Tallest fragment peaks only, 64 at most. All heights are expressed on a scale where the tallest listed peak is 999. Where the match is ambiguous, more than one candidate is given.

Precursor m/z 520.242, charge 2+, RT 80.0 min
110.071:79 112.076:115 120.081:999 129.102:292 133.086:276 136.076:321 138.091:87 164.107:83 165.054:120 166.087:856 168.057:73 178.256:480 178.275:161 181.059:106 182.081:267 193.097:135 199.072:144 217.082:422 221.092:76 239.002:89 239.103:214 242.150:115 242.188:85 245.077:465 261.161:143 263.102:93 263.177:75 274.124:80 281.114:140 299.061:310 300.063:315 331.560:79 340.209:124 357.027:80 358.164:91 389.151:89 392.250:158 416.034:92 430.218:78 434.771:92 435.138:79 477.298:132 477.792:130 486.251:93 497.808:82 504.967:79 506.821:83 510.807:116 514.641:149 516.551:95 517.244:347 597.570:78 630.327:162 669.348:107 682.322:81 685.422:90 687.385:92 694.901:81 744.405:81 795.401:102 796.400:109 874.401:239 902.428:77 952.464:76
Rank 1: DEIKGCLDF, probability 0.98
Modified residues: none | Molecular formula: C45H70N10O16S | Calculated mass: 1038.4692 Da | Matched intensity: 35% | Backbone bonds with an ion: 5 of 8 | From protein: Threonine--tRNA ligase 1, cytoplasmic (TARS1, P26639) | Protein positions: 474-482 | Taxon: Homo sapiens | Neutral mass: 1038.469 Da | Order taken from the database: D1-E2, G5-L7
Labelled peaks: 120.081 Imm-F, 166.087 y1+, 245.077 b2+, 217.082 a2+, 874.401 b8+, 281.114 y2+, 795.401 y7+, 263.102 y2-H2O+, 486.251 b4+, 358.164 b3+, 389.151 internal-GCLD, 682.322 y6+, 274.124 internal-GCL

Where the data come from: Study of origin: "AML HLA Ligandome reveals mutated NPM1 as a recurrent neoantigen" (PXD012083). Sample species: Homo sapiens. Experimental condition: clinical group: acute myeloid leukemia; extract: HLA-bound peptides (immunoprecipitation). Keep in mind that nobody digested this sample with a protease before measuring it. Method used for fragmentation: HCD.